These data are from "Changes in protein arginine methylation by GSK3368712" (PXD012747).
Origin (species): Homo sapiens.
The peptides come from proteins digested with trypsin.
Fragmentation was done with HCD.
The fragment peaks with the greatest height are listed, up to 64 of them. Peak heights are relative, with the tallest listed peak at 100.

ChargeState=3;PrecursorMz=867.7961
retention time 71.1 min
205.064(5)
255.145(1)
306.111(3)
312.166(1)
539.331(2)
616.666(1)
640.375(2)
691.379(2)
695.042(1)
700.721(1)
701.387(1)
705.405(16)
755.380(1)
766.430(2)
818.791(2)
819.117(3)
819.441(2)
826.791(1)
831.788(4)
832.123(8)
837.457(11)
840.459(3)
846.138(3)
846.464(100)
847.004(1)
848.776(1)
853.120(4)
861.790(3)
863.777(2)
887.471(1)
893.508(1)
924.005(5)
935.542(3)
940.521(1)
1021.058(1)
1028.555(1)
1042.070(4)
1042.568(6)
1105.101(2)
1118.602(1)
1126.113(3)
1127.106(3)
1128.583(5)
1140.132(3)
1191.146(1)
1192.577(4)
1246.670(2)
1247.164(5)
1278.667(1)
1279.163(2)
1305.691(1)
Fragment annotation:
205.064	b2
255.145	y2-NH3
306.111	b3
312.166	y3-NH3
539.331	y5
640.375	y6
705.405	y13++
755.380	b7
846.464	p-CH4SO+++
861.790	p-H2O+++
924.005	y17++
1042.070	y19-NH3++
1042.568	y19-NH3++ iso1
1128.583	b21-NH3++
1140.132	y21-NH3++
1192.577	b11
Candidate peptides: {"M[Oxidation]GTPVPRPPQDMGQIGVR[Dimethyl]TPLGPR": "long shot, 30%", "something else": "likely, 70%"}
Observed mass: 2600.366 Da